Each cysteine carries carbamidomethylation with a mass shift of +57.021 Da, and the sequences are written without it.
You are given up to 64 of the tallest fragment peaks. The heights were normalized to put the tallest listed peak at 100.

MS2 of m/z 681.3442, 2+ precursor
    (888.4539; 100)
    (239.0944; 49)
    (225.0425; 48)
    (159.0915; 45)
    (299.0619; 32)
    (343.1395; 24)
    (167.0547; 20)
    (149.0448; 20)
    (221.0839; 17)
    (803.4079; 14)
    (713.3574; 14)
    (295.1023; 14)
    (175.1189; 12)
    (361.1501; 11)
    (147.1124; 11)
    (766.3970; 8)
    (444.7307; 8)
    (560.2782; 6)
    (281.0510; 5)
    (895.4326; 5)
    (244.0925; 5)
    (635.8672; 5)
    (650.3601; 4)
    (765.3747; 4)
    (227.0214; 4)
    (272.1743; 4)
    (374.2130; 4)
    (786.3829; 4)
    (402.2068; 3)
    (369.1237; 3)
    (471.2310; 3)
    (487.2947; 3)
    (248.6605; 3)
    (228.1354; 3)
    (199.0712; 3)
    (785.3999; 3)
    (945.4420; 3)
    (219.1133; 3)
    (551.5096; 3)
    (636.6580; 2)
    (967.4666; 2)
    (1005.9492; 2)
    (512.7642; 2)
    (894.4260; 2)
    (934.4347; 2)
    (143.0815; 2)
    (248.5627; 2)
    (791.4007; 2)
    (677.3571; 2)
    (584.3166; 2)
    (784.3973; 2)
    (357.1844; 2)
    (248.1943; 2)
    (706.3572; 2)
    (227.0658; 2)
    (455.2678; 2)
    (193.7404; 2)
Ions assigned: 175.1189 -> y(1) | 677.3571 -> y(6) | 791.4007 -> y(7) | 888.4539 -> y(8) | 444.7307 -> y(8)(2+) | 361.1501 -> b(3) | 786.3829 -> b(7) | 343.1395 -> b(3)-H2O | 159.0915 -> Imm-W
Best match: SSWLPNTSSINR
Est. probability: 99%
Modified residues: none | Theoretical neutral mass: 1360.6735 Da | Error: +0.2 ppm | Intensity explained: 37% | Cleavages seen: 6 of 11 | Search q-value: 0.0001 | Protein match: JmjC domain-containing histone demethylation protein 1 (jhdm-1, Q95Q98) | Protein positions: 979-990 | Protein's organism: Caenorhabditis elegans | Precursor neutral mass: 1360.674 Da

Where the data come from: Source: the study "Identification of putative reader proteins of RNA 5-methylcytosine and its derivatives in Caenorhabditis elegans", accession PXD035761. Origin (species): Caenorhabditis elegans. Experimental condition: material: whole worm lysate, RNA bait pulldown; time: gravid adult; medium: NGM plates with E. coli HB101. Digestion protease: trypsin. These spectra were measured on Q Exactive. Peaks come from MaxQuant's processed lists, in which most multiply charged fragments are given as 1+.